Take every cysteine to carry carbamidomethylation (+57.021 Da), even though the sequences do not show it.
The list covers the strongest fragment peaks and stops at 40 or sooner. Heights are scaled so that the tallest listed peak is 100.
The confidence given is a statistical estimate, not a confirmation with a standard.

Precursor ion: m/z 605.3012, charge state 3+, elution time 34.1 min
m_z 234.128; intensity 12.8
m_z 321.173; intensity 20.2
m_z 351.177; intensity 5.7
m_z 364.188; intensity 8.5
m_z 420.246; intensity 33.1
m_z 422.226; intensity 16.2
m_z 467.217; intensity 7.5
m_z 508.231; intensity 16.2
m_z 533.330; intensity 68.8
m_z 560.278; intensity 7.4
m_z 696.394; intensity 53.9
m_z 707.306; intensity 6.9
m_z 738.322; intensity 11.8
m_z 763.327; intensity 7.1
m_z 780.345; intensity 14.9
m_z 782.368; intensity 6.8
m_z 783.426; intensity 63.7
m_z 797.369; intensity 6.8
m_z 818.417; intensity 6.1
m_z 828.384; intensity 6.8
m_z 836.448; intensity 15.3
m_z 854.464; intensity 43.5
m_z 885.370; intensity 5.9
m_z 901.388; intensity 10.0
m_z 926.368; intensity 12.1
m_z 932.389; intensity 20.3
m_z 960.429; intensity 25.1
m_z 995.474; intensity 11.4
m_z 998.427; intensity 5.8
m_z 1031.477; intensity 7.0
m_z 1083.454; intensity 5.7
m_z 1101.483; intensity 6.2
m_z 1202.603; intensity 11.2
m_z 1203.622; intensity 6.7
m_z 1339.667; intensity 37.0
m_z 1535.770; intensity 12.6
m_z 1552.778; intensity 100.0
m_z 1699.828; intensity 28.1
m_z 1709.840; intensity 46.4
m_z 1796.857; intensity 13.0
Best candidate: NFNVHAGGYASYLVSSK (prob. 0.99)
Formula: C82H120N22O25; Monoisotopic mass: 1812.8795 Da; Error: +1.3 ppm; Matched intensity: 63%; Backbone bonds with an ion: 9 of 16; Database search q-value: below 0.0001; Organism: Flavobacterium johnsoniae
What each peak is:
420.246: y4
533.330: y5 +L
696.394: y6 +Y
783.426: y7 +S
854.464: y8 +A
1202.603: y12
1339.667: y13 +H
1552.778: y15 +NV
797.369: b8
960.429: b9 +Y
1031.477: b10 +A
836.448: y8-H2O
780.345: b8-NH3
1101.483: b11-NH3
782.368: b15-NH3^2
351.177: internal-NVH
364.188: internal-SYL

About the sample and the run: This one is from Flavobacterium johnsoniae. Digested with trypsin. MS instrument: timsTOF Pro.